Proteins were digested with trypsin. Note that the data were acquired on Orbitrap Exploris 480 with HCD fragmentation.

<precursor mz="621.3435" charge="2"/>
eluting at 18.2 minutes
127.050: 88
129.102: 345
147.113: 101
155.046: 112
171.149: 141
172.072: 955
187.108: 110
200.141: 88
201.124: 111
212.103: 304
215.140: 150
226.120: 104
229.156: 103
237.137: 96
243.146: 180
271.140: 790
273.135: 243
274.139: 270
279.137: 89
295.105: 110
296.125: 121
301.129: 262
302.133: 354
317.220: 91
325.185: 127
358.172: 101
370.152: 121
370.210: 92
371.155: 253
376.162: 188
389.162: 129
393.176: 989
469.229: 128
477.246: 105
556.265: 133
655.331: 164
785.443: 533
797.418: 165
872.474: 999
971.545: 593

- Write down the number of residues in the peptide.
  It contains 12 residues.

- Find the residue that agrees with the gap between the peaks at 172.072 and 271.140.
  Taking the difference yields 99.068, in agreement with valine (V), residue mass 99.068.

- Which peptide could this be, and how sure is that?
  GNVVSPEEIVAK
Estimated probability: 0.99

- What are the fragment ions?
  129.10 → y1-H2O
147.11 → y1
155.05 → b2-NH3
172.07 → b2
187.11 → int. VS
200.14 → y2-H2O
201.12 → y2-NH3
243.15 → a3
271.14 → b3
317.22 → y3
370.21 → b4
469.23 → int. PEEI
785.44 → y7
872.47 → y8
971.55 → y9

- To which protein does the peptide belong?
  Leucine--tRNA ligase (leuS, A0A1M6FH36, Desulfofundulus thermosubterraneus), residues 638 to 649.

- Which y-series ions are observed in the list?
  y1, y3, y7, y8 and y9.

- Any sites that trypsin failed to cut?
  No.

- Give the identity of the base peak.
  Peak at m/z 872.474, assigned y8: the last 8 residues (SPEEIVAK), charge 1+.